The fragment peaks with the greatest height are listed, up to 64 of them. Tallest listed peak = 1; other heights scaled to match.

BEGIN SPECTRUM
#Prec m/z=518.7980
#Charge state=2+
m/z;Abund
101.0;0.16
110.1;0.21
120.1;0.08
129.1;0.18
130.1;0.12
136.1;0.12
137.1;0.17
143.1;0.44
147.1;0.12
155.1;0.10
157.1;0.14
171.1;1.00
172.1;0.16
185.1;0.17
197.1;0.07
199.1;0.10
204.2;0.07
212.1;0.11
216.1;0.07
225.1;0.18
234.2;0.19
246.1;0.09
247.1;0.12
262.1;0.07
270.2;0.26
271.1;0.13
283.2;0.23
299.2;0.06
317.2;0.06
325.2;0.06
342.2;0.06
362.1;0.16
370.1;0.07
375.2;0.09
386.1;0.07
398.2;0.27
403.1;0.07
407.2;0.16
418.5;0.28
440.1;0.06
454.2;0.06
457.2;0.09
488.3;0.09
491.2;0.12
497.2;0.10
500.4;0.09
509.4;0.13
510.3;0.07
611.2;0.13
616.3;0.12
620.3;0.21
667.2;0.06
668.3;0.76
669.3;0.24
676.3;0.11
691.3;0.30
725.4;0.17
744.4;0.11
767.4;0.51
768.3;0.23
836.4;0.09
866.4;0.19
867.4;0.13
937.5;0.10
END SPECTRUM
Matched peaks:
- 155.1: y_1 +K(+8)
- 212.1: y_2 +G
- 283.2: y_3 +A
- 398.2: y_4 +D
- 497.2: y_5 +V
- 611.2: y_6 +N
- 668.3: y_7 +G
- 767.4: y_8 +V
- 866.4: y_9 +V
- 937.5: y_10 +A
- 171.1: b_2 +VA
- 270.2: b_3 +V
- 137.1: y_1-H2O
- 143.1: a_2
- 669.3: y_7 M+1
- 768.3: y_8 M+1
- 867.4: y_9 M+1
Ranking:
  VAVVGNVDAGK(+8) (confident, 99%)
Chemical formula: C38[13C]6H77N11[15N]2O15
Bonds covered: 10 of 10
From protein: GTP-binding protein 1 (GTPBP1, O00178)
Protein positions: 163-173
Precursor neutral mass: 1035.581 Da
Order not shown by the fragments: none

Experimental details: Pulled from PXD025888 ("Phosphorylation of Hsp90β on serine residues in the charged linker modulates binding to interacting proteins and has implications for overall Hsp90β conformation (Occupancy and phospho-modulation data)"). The sample originates from Homo sapiens. The measurements were made on Orbitrap Fusion. Fragment m/z values are accurate only to about 0.5.